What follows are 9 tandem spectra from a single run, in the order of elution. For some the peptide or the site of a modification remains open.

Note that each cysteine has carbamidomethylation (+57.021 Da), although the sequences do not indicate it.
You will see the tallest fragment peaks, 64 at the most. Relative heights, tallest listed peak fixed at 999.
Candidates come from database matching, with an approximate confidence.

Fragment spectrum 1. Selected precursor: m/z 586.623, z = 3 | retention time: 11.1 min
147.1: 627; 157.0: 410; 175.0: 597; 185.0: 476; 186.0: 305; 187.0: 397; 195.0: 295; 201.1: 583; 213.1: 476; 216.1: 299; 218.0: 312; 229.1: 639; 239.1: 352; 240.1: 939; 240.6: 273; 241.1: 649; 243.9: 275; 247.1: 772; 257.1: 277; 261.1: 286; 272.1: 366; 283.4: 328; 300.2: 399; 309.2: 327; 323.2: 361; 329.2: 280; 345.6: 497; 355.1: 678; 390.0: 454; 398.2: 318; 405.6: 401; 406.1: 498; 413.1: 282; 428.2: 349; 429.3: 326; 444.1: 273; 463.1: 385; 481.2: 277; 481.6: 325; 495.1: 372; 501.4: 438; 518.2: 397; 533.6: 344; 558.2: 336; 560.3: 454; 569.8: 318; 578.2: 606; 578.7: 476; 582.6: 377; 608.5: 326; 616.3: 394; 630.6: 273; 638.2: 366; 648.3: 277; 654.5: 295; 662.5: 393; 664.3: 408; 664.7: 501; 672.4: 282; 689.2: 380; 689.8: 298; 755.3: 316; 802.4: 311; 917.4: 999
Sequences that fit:
1. MDLAPSKDMGPPKENK | more likely than not
Ions assigned: 147.1: y(1), 216.1: b(4) 2+, 247.1: b(2), 261.1: y(2), 390.0: y(3), 413.1: b(4)-H2O, 495.1: b(9) 2+, 518.2: y(4), 616.3: y(11) 2+, 664.7: y(12) 2+

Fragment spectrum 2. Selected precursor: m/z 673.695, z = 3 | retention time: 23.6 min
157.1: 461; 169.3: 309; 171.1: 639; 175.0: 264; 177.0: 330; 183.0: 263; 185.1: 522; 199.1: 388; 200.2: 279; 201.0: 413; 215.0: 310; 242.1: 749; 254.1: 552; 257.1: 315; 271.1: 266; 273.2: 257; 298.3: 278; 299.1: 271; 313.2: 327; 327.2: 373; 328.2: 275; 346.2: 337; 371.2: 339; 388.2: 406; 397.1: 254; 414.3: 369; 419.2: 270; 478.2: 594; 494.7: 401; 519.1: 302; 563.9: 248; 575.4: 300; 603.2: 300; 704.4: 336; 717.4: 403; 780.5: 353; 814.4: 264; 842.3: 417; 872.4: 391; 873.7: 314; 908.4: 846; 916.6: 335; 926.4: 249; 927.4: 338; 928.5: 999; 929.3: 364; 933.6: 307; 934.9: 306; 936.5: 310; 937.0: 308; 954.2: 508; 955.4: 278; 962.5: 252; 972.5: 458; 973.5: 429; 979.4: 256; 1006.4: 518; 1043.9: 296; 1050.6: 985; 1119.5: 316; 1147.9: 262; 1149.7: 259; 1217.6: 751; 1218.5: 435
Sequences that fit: not identified

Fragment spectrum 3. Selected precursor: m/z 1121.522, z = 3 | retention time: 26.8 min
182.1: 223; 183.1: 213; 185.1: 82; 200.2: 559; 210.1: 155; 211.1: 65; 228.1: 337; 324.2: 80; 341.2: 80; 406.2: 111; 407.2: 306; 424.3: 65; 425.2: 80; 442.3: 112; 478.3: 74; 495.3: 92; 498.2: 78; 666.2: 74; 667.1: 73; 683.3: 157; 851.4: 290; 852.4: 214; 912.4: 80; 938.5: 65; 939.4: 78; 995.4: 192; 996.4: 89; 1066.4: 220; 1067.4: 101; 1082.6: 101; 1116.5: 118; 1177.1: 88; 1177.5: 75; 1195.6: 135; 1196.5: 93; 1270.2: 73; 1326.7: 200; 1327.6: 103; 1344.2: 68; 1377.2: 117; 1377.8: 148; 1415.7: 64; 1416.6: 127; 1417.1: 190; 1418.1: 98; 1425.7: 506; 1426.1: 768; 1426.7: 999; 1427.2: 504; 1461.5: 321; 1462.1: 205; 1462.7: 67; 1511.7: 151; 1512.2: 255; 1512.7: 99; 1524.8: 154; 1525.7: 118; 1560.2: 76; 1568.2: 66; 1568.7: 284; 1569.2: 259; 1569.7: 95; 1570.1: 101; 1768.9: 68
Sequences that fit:
1. QVLTAPGSAGQPRSEDEDSLEEAGSPAPGPCPR | almost certain
Modified residues: only the fixed ones
Backbone bonds with an ion: 14 of 32
Ions assigned: 200.2: a(2), 210.1: b(2)-H2O, 228.1: b(2), 324.2: b(3)-NH3, 341.2: b(3), 424.3: b(4)-H2O, 425.2: b(4)-NH3, 442.3: b(4), 495.3: b(5)-H2O, 498.2: y(10) 2+, 683.3: y(6), 851.4: y(8), 938.5: y(9), 995.4: y(10), 996.4: y(10) isotope, 1066.4: y(11), 1067.4: y(11) isotope, 1177.1: y(22) 2+, 1195.6: y(12), 1196.5: y(12) isotope, 1377.2: y(27) 2+, 1416.6: y(28)-H2O 2+, 1425.7: y(28) 2+, 1461.5: y(29) 2+, 1462.7: b(15)-NH3, 1511.7: y(30) 2+, 1524.8: y(15), 1525.7: y(15) isotope, 1568.7: y(31) 2+, 1768.9: y(17)

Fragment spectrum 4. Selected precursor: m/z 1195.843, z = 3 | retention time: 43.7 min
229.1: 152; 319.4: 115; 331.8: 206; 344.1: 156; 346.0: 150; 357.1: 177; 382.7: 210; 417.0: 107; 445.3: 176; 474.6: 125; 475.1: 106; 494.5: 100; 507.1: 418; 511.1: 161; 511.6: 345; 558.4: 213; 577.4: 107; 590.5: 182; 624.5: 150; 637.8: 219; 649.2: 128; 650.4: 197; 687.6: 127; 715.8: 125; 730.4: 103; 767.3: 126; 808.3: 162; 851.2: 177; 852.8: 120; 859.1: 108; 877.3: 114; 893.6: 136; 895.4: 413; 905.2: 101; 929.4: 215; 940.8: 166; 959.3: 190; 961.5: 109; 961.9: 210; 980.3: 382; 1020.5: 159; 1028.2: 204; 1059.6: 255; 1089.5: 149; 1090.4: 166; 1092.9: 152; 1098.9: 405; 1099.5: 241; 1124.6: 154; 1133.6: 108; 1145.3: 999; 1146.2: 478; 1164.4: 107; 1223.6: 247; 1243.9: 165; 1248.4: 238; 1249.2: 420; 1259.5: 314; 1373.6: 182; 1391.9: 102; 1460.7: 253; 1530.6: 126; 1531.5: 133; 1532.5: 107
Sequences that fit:
1. KRSSSEDDDLDVESDFDDASINSYSVSDGSTSR | highly likely
Modified residues: none
Backbone bonds with an ion: 8 of 32
Ions assigned: 344.1: a(3), 507.1: y(5), 730.4: y(14) 2+, 808.3: y(8), 877.3: y(9)-H2O or a(8), 895.4: y(9), 961.9: b(17)-H2O 2+, 1028.2: b(18) 2+, 1098.9: b(20)-NH3 2+ or b(20)-H2O 2+, 1145.3: y(11), 1146.2: y(11) isotope, 1164.4: b(21) 2+, 1248.4: b(11), 1259.5: y(12), 1530.6: y(15)

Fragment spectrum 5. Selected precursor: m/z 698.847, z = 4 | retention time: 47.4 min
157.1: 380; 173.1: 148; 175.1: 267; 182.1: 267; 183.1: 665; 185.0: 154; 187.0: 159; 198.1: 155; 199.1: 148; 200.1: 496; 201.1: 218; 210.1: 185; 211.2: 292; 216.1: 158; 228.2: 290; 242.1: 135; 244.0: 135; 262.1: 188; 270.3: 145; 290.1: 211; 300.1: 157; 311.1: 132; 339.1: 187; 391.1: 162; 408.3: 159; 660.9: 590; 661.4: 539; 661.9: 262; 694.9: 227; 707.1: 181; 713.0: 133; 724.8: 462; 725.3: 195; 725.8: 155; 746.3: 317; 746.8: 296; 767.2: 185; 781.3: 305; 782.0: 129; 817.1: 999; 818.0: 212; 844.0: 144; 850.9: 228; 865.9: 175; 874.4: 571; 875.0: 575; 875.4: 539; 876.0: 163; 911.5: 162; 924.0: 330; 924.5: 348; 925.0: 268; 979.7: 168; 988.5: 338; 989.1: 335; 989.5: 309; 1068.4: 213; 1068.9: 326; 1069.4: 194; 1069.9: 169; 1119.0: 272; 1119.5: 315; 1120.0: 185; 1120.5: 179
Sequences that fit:
1. QVQSLTCEVDALKGTNESLERQMR | highly likely
Modified residues: only the fixed ones
Backbone bonds with an ion: 11 of 23
Ions assigned: 157.1: y(1)-H2O, 175.1: y(1), 200.1: a(2), 210.1: b(2)-H2O, 211.2: b(2)-NH3, 228.2: b(2), 339.1: b(3)-NH3, 660.9: y(11) 2+, 713.0: y(18) 3+, 724.8: y(12) 2+, 781.3: y(13) 2+, 817.1: y(14) 2+, 874.4: y(15) 2+, 924.0: y(16) 2+, 988.5: y(17) 2+, 1068.9: y(18) 2+, 1119.5: y(19) 2+

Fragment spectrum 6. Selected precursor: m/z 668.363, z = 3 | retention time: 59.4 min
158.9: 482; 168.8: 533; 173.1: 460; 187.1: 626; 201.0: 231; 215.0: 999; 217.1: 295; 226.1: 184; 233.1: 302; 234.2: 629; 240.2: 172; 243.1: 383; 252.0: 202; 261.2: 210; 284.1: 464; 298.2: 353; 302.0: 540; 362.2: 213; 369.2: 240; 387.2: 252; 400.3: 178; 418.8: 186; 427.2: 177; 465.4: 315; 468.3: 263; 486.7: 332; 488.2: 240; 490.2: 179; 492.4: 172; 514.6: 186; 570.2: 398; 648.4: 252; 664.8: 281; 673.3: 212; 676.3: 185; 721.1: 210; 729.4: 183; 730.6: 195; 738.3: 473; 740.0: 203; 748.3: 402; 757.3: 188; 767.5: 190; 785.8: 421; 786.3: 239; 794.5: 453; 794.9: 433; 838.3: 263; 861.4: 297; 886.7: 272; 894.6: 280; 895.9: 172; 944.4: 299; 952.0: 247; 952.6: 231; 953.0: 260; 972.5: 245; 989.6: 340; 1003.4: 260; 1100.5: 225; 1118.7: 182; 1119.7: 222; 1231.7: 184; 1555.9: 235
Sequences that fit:
1. VDSLLENLEKIEKEQSK isolated at M+1 | highly likely
Modified residues: none
Backbone bonds with an ion: 13 of 16
Ions assigned: 187.1: a(2), 215.0: b(2), 217.1: y(2)-NH3, 234.2: y(2), 284.1: b(3)-H2O, 302.0: b(3), 362.2: y(3), 387.2: a(4), 492.4: y(12) 3+, 664.8: y(11)-NH3 2+ or y(11)-H2O 2+, 673.3: y(11) 2+, 738.3: y(12) 2+, 748.3: y(6), 794.5: y(13) 2+, 861.4: y(7), 894.6: y(15) 2+, 952.0: y(16) 2+, 972.5: y(8)-NH3, 989.6: y(8), 1118.7: y(9), 1231.7: y(10)

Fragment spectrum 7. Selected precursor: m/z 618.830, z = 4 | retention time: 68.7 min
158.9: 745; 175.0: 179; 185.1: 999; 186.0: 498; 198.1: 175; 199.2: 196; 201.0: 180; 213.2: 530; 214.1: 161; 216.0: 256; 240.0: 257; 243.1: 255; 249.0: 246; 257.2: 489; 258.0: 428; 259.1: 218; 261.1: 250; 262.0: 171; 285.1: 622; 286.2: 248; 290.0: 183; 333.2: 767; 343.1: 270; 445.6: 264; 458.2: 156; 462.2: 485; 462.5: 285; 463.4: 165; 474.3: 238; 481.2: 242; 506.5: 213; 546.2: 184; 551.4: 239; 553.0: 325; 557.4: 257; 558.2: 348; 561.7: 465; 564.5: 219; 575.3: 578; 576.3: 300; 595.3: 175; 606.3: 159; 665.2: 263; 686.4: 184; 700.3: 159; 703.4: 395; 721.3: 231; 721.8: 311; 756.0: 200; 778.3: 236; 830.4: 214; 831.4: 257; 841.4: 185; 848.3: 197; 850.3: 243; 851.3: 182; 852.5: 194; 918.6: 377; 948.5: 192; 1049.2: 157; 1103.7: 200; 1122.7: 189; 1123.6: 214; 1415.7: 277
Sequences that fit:
1. HFFTVTDPRNLLLSGAQLEASR | almost certain
Modified residues: none
Backbone bonds with an ion: 12 of 21
Ions assigned: 175.0: y(1), 257.2: a(2), 285.1: b(2), 333.2: y(3), 462.2: y(4), 551.4: b(9) 2+, 557.4: y(5)-H2O, 558.2: y(5)-NH3, 575.3: y(5), 686.4: y(13) 2+, 703.4: y(6), 721.8: b(12) 2+, 778.3: b(13) 2+, 830.4: b(7)-H2O, 831.4: y(8), 841.4: b(15)-NH3 2+ or b(15)-H2O 2+, 848.3: b(7), 850.3: b(15) 2+, 918.6: y(9)

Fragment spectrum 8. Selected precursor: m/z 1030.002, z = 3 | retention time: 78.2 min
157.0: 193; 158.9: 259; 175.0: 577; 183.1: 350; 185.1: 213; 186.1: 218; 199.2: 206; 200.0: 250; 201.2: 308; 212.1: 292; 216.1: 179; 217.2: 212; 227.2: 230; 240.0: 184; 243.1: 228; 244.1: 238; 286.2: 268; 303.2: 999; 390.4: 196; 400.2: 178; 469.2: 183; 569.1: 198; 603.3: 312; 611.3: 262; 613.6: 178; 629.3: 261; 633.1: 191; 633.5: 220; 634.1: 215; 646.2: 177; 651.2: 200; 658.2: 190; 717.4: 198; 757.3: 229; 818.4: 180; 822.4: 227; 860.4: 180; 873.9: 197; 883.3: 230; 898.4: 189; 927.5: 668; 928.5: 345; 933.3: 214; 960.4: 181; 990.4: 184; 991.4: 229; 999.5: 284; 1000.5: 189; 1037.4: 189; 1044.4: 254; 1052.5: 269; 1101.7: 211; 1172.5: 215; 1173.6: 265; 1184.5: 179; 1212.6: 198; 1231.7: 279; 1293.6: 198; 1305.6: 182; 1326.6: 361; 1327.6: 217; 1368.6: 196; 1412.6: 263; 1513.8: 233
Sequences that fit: not identified

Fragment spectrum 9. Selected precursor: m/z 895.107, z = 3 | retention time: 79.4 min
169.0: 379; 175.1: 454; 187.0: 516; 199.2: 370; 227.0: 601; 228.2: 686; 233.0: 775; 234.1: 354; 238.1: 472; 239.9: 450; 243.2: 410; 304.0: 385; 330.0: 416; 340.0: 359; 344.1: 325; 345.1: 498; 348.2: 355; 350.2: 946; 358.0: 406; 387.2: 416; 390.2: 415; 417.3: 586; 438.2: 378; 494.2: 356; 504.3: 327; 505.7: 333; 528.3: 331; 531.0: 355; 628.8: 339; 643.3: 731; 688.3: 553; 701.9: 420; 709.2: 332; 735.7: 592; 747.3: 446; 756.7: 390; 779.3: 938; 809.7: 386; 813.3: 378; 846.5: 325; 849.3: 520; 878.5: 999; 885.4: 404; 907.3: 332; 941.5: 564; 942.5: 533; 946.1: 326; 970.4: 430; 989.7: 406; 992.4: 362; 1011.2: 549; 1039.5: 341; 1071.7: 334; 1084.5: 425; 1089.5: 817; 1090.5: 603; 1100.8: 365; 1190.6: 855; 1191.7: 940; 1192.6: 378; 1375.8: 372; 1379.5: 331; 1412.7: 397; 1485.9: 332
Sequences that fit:
1. YADICPEPSPYSITGFNQILLER | highly likely
Modified residues: only the fixed ones
Backbone bonds with an ion: 9 of 22
Ions assigned: 175.1: y(1), 304.0: y(2), 350.2: b(3), 417.3: y(3), 643.3: y(5), 747.3: b(13) 2+, 849.3: b(7), 885.4: y(7), 1089.5: y(9), 1090.5: y(9) isotope, 1190.6: y(10)

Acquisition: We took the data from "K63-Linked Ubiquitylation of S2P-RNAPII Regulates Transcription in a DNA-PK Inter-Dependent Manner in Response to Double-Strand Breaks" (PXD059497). Origin (species): Homo sapiens. Protein cleavage by trypsin. Spectra were recorded on Orbitrap Fusion Lumos using HCD fragmentation. MS2 resolution: low (0.5 m/z tolerance).